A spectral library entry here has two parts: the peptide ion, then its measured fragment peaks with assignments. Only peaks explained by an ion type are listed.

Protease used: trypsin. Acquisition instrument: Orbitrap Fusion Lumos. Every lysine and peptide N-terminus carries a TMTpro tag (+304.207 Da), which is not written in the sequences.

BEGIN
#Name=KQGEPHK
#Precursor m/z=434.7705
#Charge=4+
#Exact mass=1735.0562
| mass | Rel. Int. | ion |
| --- | --- | --- |
| 451.320 | 100 | y1 |
| 526.323 | 95 | b4++ |
| 294.693 | 57 | y2++ |
| 588.379 | 38 | y2 |
| 343.219 | 30 | y3++ |
| 305.214 | 30 | intact tag |
| 461.803 | 26 | b3++ |
| 369.262 | 20 | b1++ |
| 685.430 | 19 | y3 |
END
Confidence: 0.98

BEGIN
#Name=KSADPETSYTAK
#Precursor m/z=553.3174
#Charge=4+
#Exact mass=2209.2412
| mass | Rel. Int. | ion |
| --- | --- | --- |
| 505.811 | 100 | b4++ |
| 451.320 | 40 | y1 |
| 522.356 | 29 | y2 |
| 618.859 | 23 | b6++ |
| 623.405 | 22 | y3 |
| 136.076 | 20 | imm Y |
| 703.893 | 16 | b8-H2O++ |
| 305.215 | 14 | intact tag |
| 712.899 | 11 | b8++ |
| 660.377 | 11 | b7-H2O++ |
| 669.383 | 10 | b7++ |
| 434.298 | 4 | y1-NH3 |
END
Confidence: 0.99

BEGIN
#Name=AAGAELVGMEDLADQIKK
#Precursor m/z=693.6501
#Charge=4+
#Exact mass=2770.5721
| mass | Rel. Int. | ion |
| --- | --- | --- |
| 704.388 | 100 | b5 |
| 817.472 | 50 | b6 |
| 655.917 | 30 | y6++ |
| 620.398 | 26 | y5++ |
| 442.314 | 24 | y2++ |
| 928.524 | 22 | y11++ |
| 575.346 | 20 | b4 |
| 562.885 | 18 | y4++ |
| 451.319 | 17 | y1 |
| 916.540 | 17 | b7 |
| 769.972 | 15 | y8++ |
| 834.493 | 13 | y9++ |
| 498.856 | 12 | y3++ |
| 973.561 | 12 | b8 |
| 712.458 | 11 | y7++ |
| 504.309 | 10 | b3 |
| 433.138 | 6 | int(GMED) |
| 900.013 | 6 | y10++ |
| 554.373 | 5 | y4-NH3++ |
| 883.620 | 5 | y2 |
| 447.288 | 5 | b2 |
| 376.251 | 5 | b1 |
| 789.478 | 5 | a6 |
| 676.389 | 4 | a5 |
| 305.214 | 4 | intact tag |
| 376.116 | 4 | int(MED) |
| 189.069 | 4 | int(GM) |
| 978.057 | 3 | y12++ |
| 1348.671 | 3 | b11 |
| 161.074 | 3 | int(GM-CO) |
| 825.486 | 3 | y9-H2O++ |
| 318.111 | 2 | int(GME) |
| 1239.788 | 2 | y5 |
| 245.076 | 2 | int(ED) |
| 1104.601 | 2 | b9 |
| 261.089 | 2 | int(ME) |
| 547.350 | 2 | a4 |
END
Confidence: 0.99

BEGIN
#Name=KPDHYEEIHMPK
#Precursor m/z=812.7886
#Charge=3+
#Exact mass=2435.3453
| mass | Rel. Int. | ion |
| --- | --- | --- |
| 548.372 | 100 | y2 |
| 754.405 | 53 | b7++ |
| 810.947 | 41 | b8++ |
| 879.476 | 28 | b9++ |
| 679.413 | 22 | y3 |
| 737.516 | 20 | b1 |
| 451.320 | 17 | y1 |
| 816.471 | 16 | y4 |
| 475.301 | 14 | b3++ |
| 110.071 | 12 | imm H |
| 689.886 | 12 | b6++ |
| 944.997 | 11 | b10++ |
| 949.597 | 10 | b3 |
| 543.833 | 9 | b4++ |
| 625.362 | 7 | b5++ |
| 305.214 | 7 | intact tag |
| 1507.803 | 5 | b7 |
| 1699.841 | 4 | y11 |
| 1487.757 | 4 | y9 |
| 929.553 | 4 | y5 |
| 1350.697 | 4 | y8 |
| 269.106 | 4 | int(HM) |
| 771.296 | 4 | int(PDHYEE) |
| 369.262 | 4 | b1++ |
| 559.214 | 4 | int(HYEE) |
| 1757.942 | 3 | b9 |
| 1620.893 | 3 | b8 |
END
Confidence: 0.99